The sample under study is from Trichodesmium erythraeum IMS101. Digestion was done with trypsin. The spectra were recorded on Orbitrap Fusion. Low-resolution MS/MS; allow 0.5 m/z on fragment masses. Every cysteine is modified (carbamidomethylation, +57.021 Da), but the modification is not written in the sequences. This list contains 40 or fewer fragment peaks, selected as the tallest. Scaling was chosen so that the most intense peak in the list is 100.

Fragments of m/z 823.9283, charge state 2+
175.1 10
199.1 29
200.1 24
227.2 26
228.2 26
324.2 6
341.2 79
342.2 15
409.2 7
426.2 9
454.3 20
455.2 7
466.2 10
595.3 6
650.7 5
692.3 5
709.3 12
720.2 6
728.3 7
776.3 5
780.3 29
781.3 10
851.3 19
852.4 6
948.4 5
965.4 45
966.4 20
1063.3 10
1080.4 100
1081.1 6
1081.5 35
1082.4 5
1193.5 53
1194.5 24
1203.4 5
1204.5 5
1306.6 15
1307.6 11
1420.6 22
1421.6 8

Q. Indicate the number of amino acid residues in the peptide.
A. Number of residues: 14.

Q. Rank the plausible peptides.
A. {"IINLIDNAANEYQR": "99%"}

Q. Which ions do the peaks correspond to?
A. 175.1 y1, 466.2 y3, 595.3 y4, 709.3 y5, 780.3 y6, 851.3 y7, 965.4 y8, 1080.4 y9, 1193.5 y10, 1306.6 y11, 1420.6 y12, 227.2 b2, 341.2 b3, 454.3 b4, 692.3 y5-NH3, 948.4 y8-NH3, 1063.3 y9-NH3, 324.2 b3-NH3, 199.1 a2, 426.2 y7^2+ or a4, 455.2 b4 13C, 781.3 y6 13C, 852.4 y7 13C, 966.4 y8 13C, 1194.5 y10 13C, 1307.6 y11 13C, 1421.6 y12 13C

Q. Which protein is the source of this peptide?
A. GTPase Der (der, Q119L7), residues 340 to 353.

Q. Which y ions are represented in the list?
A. y1, y3, y4, y5, y6, y7, y8, y9, y10, y11 and y12.

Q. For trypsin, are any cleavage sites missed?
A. Missed cleavages: none.